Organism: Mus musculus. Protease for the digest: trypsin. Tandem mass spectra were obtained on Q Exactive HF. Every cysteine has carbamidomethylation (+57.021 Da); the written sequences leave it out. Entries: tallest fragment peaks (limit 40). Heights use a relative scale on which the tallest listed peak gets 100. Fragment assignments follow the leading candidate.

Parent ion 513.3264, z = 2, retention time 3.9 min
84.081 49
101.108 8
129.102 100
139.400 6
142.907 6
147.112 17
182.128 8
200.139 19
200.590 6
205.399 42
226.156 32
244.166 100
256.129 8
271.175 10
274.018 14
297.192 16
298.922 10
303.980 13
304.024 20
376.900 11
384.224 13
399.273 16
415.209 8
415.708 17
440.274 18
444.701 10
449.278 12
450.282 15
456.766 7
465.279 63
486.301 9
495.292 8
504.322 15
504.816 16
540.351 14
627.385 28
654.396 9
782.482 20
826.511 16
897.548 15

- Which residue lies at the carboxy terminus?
  K, that is, lysine.

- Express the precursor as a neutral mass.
  Result 1024.638 Da; calc: (m/z − 1.00728) × 2.

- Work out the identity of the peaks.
  244.17 [y2], 129.10 [y1-H2O], 84.08 [K-NH3 immonium], 226.16 [y2-H2O], 627.39 [y6], 782.48 [b8], 200.14 [b2], 440.27 [b9++], 147.11 [y1], 826.51 [y8], 504.82 [prec-NH3++], 399.27 [b4], 297.19 [int(PAK)], 897.55 [y9], 504.32 [prec-H2O++], 540.35 [y5], 384.22 [int(AKSP)], 449.28 [y9++], 271.18 [b3], 654.40 [b7], 486.30 [b5], 182.13 [b2-H2O], 256.13 [int(SPA)], 101.11 [a1]

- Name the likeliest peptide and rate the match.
  KAAKSPAKPK
Probability correct: 99%
Could also be: nothing close

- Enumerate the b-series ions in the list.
  b2, b3, b4, b5, b7, b8 and b9.

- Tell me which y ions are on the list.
  y1, y2, y5, y6, y8 and y9.